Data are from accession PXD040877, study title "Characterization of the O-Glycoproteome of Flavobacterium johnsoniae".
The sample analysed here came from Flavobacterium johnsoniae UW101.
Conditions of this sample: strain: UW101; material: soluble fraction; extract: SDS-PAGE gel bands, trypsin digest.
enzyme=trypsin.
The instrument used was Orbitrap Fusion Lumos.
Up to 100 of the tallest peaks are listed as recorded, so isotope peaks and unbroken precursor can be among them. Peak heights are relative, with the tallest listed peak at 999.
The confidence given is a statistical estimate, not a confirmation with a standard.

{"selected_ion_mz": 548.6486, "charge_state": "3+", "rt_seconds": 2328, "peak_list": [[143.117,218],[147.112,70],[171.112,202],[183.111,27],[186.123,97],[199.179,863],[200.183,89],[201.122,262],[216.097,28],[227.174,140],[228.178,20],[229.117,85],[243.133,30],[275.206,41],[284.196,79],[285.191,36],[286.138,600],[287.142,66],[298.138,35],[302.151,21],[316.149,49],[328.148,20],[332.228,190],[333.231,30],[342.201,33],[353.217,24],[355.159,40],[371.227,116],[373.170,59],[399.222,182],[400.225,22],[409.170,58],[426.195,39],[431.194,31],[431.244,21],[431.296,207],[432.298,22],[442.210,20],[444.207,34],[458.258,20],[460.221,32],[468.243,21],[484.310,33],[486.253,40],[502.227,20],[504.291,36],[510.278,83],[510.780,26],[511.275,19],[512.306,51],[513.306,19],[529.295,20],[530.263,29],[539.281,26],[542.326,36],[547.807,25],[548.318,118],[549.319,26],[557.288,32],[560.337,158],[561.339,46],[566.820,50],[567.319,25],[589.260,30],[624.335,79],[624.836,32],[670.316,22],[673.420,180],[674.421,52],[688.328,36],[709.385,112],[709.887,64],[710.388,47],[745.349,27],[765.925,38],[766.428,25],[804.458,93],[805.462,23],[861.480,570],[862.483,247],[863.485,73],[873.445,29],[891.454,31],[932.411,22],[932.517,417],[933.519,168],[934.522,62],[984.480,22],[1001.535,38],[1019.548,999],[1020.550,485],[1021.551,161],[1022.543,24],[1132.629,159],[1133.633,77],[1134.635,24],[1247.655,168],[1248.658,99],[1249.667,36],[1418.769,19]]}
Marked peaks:
internal IG-CO: 143.117
y1: 147.112
internal IG: 171.112
internal IS-H2O: 183.111
internal GK: 186.123
a2: 199.179
a2 M+1: 200.183
internal IS: 201.122
internal SAG: 216.097
b2: 227.174
b2 M+1: 228.178
internal LD: 229.117
internal LE: 243.133
y2: 275.206
b3: 284.196
internal VGK: 285.191
internal GLD: 286.138
internal GLD M+1: 287.142
internal DIS-H2O: 298.138
internal GML: 302.151
internal DIS: 316.149
y3: 332.228
y3 M+1: 333.231
internal LDI: 342.201
internal IGLD: 399.222
internal IGLD M+1: 400.225
internal GMLE: 431.194
y8++: 431.244
y4: 431.296
y4 M+1: 432.298
a5: 484.310
y10++: 510.278
y10++ M+1: 510.780
b5: 512.306
b5 M+1: 513.306
y5-H2O: 542.326
y5: 560.337
y5 M+1: 561.339
y11++: 566.820
y11++ M+1: 567.319
y12++: 624.335
y12++ M+1: 624.836
y6: 673.420
y6 M+1: 674.421
y14++: 709.385
y14++ M+1: 709.887
y14++ M+2: 710.388
y15++: 765.925
y15++ M+1: 766.428
y7: 804.458
y7 M+1: 805.462
y8: 861.480
y8 M+1: 862.483
y8 M+2: 863.485
y9: 932.517
y9 M+1: 933.519
y9 M+2: 934.522
y10-H2O: 1001.535
y10: 1019.548
y10 M+1: 1020.550
y10 M+2: 1021.551
y11: 1132.629
y11 M+1: 1133.633
y11 M+2: 1134.635
y12: 1247.655
y12 M+1: 1248.658
y12 M+2: 1249.667
Candidates:
#1 IIGLDISAGMLEVGKK 0.99
Error: -5.4 ppm; Organism: Flavobacterium johnsoniae; Measured neutral mass: 1642.924 Da; Order taken from the database: none